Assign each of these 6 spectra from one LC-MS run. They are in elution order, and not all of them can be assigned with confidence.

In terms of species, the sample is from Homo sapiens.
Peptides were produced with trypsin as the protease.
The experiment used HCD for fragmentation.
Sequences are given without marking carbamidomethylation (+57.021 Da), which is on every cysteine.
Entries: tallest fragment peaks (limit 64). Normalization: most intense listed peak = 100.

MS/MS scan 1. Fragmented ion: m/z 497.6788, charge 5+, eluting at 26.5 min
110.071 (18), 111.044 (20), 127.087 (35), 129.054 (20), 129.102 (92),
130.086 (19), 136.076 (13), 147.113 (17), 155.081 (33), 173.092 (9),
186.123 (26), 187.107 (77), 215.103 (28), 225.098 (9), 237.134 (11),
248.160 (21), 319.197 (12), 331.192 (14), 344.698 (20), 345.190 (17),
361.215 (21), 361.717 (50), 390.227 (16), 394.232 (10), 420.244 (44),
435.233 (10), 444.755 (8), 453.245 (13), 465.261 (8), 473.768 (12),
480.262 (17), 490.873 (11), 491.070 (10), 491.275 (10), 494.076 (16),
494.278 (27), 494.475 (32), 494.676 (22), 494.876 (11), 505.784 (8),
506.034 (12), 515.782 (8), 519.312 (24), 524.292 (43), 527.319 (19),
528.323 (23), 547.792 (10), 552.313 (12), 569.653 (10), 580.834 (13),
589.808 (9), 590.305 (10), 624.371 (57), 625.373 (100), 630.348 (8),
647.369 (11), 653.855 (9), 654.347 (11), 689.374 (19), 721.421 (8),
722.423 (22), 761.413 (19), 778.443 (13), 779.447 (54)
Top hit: QNKVVHVNGYGKITGKNQVTATK, probability 90%
Modifications: none
Protein: Dihydrolipoyl dehydrogenase, mitochondrial (DLD, P09622)
Taxon: Homo sapiens
Precursor neutral mass: 2483.358 Da
Residues the ladder does not order: Q1-K12, G15-K16
Assignments: 147.113 -> y1, 248.160 -> y2, 319.197 -> y3, 420.244 -> y4, 519.312 -> y5, 647.369 -> y6, 761.413 -> y7, 473.768 -> y9^2, 524.292 -> y10^2, 580.834 -> y11^2, 129.102 -> y1-18, 130.086 -> y1-17, 630.348 -> y6-17, 515.782 -> y10-17^2, 225.098 -> b2-18, 453.245 -> b4-17, 552.313 -> b5-17, 689.374 -> b6-17, 344.698 -> b6-18^2, 345.190 -> b6-17^2, 394.232 -> b7-18^2, 589.808 -> b11-18^2, 653.855 -> b12-18^2, 654.347 -> b12-17^2, 494.076 -> parent-18^5, 494.278 -> parent-17^5, 110.071 -> H immonium, 136.076 -> Y immonium, 494.475 -> parent-17^5 iso1, 494.676 -> parent-17^5 iso2, 494.876 -> parent-17^5 iso3, 590.305 -> b11-18^2 iso1

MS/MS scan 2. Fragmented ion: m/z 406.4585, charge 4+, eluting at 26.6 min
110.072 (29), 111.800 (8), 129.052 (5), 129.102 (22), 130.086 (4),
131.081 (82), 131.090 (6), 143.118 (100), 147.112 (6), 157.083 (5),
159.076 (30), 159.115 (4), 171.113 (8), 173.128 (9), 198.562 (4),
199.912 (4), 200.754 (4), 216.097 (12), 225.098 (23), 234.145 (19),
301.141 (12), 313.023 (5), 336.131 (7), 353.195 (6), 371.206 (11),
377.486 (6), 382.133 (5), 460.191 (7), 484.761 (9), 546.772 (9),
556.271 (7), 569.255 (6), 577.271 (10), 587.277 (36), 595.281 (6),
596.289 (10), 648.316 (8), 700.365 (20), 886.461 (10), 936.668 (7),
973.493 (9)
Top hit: SAGLPSHSSVISQ(deam)HSK, probability 99%
Modifications: deamidation on Q13
Protein: Alpha-ketoglutarate dehydrogenase component 4 (KGD4, P82909)
Taxon: Homo sapiens
Precursor neutral mass: 1621.805 Da
Residues the ladder does not order: S1-A2, L4-H7, S9-V10, S12-Q13
Assignments: 147.112 -> y1, 234.145 -> y2, 371.206 -> y3, 587.277 -> y5, 700.365 -> y6, 886.461 -> y8, 973.493 -> y9, 159.076 -> b2, 216.097 -> b3, 129.102 -> y1-18, 130.086 -> y1-17, 353.195 -> y3-18, 546.772 -> y10-18^2, 131.081 -> a2, 143.118 -> internal-GL-28, 171.113 -> internal-GL, 225.098 -> internal-SH, 595.281 -> internal-PSHSSV, 110.072 -> H immonium

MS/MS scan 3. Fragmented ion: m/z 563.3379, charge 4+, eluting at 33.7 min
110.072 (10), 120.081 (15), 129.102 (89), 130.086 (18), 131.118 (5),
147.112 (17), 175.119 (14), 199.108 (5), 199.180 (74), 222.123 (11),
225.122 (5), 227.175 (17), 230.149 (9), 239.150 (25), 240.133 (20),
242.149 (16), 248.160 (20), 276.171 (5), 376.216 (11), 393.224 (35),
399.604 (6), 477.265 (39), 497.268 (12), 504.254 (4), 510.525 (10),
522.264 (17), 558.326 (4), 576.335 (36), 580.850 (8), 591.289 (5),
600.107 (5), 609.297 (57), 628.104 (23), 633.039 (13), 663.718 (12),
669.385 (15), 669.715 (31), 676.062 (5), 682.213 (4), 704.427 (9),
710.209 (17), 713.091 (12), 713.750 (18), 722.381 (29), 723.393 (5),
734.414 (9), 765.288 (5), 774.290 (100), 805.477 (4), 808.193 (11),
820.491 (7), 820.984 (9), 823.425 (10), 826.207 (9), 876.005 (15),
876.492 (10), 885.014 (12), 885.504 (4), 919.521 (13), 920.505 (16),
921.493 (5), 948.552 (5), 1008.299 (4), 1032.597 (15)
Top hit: ILQKQGFKFKLNTKVTGATK, probability 99%
Modifications: none
Protein: Dihydrolipoyl dehydrogenase, mitochondrial (DLD, P09622)
Taxon: Homo sapiens
Precursor neutral mass: 2249.322 Da
Residues the ladder does not order: K4-F9, G17-A18
Assignments: 147.112 -> y1, 248.160 -> y2, 376.216 -> y4, 477.265 -> y5, 576.335 -> y6, 704.427 -> y7, 805.477 -> y8, 919.521 -> y9, 1032.597 -> y10, 580.850 -> y11^2, 948.552 -> y17^2, 713.091 -> y19^3, 227.175 -> b2, 129.102 -> y1-18, 130.086 -> y1-17, 230.149 -> y2-18, 558.326 -> y6-18, 876.005 -> y16-17^2, 199.180 -> a2, 120.081 -> F immonium

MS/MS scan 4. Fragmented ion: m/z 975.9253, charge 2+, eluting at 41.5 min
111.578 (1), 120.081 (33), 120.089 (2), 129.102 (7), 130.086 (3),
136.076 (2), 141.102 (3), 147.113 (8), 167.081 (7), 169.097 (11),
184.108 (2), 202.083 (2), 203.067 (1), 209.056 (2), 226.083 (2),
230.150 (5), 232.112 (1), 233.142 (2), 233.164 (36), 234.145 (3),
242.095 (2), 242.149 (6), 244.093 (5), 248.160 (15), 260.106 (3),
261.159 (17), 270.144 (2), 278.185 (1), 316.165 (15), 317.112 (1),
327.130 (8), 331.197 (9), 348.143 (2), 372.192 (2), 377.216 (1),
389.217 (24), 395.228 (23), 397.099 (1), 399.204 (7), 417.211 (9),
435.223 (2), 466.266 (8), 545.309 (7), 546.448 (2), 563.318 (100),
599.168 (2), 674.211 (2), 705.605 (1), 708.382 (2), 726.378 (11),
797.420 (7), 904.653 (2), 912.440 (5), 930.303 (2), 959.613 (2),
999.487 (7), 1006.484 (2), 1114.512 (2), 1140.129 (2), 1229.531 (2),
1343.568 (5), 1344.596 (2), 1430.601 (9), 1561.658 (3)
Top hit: FLQMSNDDSDAYPAFTK picked at isotope +1, probability 80% / FLQ(deam)MSNDDSDAYPAFTK, probability 5%
Protein: 2-oxoglutarate dehydrogenase-like, mitochondrial (OGDHL, Q9ULD0)
Taxon: Homo sapiens
Precursor neutral mass: 1949.836 Da (M+1 peak)
Assignments (top candidate): 147.113 -> y1, 248.160 -> y2, 395.228 -> y3, 466.266 -> y4, 563.318 -> y5, 726.378 -> y6, 797.420 -> y7, 912.440 -> y8, 999.487 -> y9, 1114.512 -> y10, 1229.531 -> y11, 1343.568 -> y12, 1430.601 -> y13, 1561.658 -> y14, 261.159 -> b2, 389.217 -> b3, 129.102 -> y1-18, 130.086 -> y1-17, 230.150 -> y2-18, 377.216 -> y3-18, 545.309 -> y5-18, 372.192 -> b3-17, 233.164 -> a2, 141.102 -> internal-PA-28, 169.097 -> internal-PA, 202.083 -> internal-SN, 203.067 -> internal-DS, 232.112 -> internal-QM-28, 242.149 -> internal-LQ, 260.106 -> internal-QM, 316.165 -> internal-PAF, 417.211 -> internal-PAFT, 120.081 -> F immonium, 136.076 -> Y immonium

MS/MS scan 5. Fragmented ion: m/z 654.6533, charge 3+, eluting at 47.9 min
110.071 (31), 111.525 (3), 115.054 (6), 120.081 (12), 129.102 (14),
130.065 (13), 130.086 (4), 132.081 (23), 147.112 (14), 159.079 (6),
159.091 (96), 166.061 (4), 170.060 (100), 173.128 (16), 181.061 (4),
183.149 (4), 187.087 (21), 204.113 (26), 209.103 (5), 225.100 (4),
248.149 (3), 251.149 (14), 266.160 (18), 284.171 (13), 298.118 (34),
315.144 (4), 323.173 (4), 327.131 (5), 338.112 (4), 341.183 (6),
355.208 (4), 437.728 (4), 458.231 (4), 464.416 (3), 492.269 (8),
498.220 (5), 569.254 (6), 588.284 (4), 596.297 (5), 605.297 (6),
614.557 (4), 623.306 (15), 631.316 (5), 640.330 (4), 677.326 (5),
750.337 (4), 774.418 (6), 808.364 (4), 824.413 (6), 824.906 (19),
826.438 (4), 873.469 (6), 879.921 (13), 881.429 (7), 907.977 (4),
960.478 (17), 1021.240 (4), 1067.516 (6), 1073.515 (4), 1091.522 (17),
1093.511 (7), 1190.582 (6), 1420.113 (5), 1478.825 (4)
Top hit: WQGSLEAVMSHLMHAHK, probability 99%
Modifications: none
Protein: E3 ubiquitin-protein ligase SIAH2 (SIAH2, O43255)
Taxon: Homo sapiens
Precursor neutral mass: 1960.938 Da
Residues the ladder does not order: W1-Q2, G3-E6, S10-L12
Assignments: 147.112 -> y1, 284.171 -> y2, 355.208 -> y3, 492.269 -> y4, 623.306 -> y5, 960.478 -> y8, 1091.522 -> y9, 1190.582 -> y10, 631.316 -> y11^2, 824.413 -> y15^2, 315.144 -> b2, 129.102 -> y1-18, 130.086 -> y1-17, 266.160 -> y2-18, 1073.515 -> y9-18, 879.921 -> y16-17^2, 298.118 -> b2-17, 110.071 -> H immonium, 159.091 -> W immonium

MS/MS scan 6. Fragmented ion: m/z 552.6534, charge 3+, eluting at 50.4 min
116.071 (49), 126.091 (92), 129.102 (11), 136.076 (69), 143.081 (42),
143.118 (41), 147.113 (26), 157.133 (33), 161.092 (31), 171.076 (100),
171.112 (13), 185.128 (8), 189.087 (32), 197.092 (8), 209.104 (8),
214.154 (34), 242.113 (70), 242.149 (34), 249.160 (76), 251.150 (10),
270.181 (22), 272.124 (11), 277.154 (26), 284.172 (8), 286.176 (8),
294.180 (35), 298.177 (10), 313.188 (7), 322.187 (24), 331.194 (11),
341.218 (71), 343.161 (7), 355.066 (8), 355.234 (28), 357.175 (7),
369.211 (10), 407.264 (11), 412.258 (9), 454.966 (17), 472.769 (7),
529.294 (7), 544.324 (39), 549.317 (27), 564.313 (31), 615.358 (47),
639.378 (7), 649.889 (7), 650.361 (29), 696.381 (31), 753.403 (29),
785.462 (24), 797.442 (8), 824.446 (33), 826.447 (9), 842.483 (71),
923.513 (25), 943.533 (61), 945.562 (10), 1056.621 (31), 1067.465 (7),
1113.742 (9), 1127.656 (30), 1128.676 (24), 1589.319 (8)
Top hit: STAVK(ac)ALTGGIAHLFK, probability 95%
Modifications: acetylation on K5
Protein: Dihydrolipoyl dehydrogenase, mitochondrial (DLD, P09622)
Taxon: Homo sapiens
Precursor neutral mass: 1654.938 Da
Residues the ladder does not order: S1-T2, A3-K5, G10-I11
Assignments: 147.113 -> y1, 294.180 -> y2, 407.264 -> y3, 544.324 -> y4, 615.358 -> y5, 785.462 -> y7, 842.483 -> y8, 943.533 -> y9, 1056.621 -> y10, 1127.656 -> y11, 189.087 -> b2, 529.294 -> b5, 129.102 -> y1-18, 277.154 -> y2-17, 171.076 -> b2-18, 242.113 -> b3-18, 696.381 -> b7-17, 797.442 -> b8-17, 161.092 -> a2, 242.149 -> internal-GIA, 286.176 -> internal-ALT, 322.187 -> internal-IAH, 341.218 -> internal-AVK(ac), 355.234 -> internal-K(ac)AL, 412.258 -> internal-AVK(ac)A, 126.091 -> K(ac)-17 immonium, 143.118 -> K(ac) immonium